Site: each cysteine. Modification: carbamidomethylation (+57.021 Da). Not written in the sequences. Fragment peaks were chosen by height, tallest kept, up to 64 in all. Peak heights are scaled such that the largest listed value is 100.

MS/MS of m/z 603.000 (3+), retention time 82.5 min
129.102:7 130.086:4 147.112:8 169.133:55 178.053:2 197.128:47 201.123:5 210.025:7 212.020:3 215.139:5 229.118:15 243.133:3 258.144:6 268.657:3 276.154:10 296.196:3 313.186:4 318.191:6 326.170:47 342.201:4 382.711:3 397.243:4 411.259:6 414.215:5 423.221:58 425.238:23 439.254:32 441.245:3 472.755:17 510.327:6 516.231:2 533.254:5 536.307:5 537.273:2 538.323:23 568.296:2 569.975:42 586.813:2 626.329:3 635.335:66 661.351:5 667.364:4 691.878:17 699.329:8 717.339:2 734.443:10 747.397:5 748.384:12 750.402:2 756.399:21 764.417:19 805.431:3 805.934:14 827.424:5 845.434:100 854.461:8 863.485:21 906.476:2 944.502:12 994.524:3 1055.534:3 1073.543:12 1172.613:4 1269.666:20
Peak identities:
147.112: y1
276.154: y2
533.254: y4
661.351: y5
748.384: y6
845.434: y7
423.221: y7++
944.502: y8
472.755: y8++
1073.543: y9
537.273: y9++
1172.613: y10
586.813: y10++
1269.666: y11
635.335: y11++
691.878: y12++
756.399: y13++
805.934: y14++
854.461: y15++
569.975: y15+++
197.128: b2
296.196: b3
425.238: b4
538.323: b5
734.443: b7
863.485: b8
129.102: y1-H2O
130.086: y1-NH3
258.144: y2-H2O
516.231: y4-NH3
827.424: y7-H2O
414.215: y7-H2O++
1055.534: y9-H2O
626.329: y11-H2O++
747.397: y13-H2O++
169.133: a2
397.243: a4
510.327: a5
201.123: int(VE-CO)
215.139: int(EL-CO)
229.118: int(VE)
243.133: int(EL)
313.186: int(PSK)
326.170: int(PVE)
342.201: int(VEL)
439.254: int(PVEL)
441.245: int(PSKQ)
536.307: int(PVELP)
699.329: int(PSKQEE)
First choice: VPVELPVEVPSKQEEK [0.99]
Modifications: none
Chemical formula: C81H135N19O27
Monoisotopic mass: 1805.9775 Da
Source protein: Involucrin (IVL, P07476)
Location: 47-62
Species: Homo sapiens
Precursor neutral mass: 1805.978 Da
Order not shown by the fragments: Q13-E14

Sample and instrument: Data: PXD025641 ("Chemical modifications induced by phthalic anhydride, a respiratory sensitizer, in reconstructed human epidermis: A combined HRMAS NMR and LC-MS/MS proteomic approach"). The biological material was derived from Homo sapiens. Recorded for this sample: material: reconstructed human epidermis. Protease used: trypsin. Recorded on Q Exactive HF.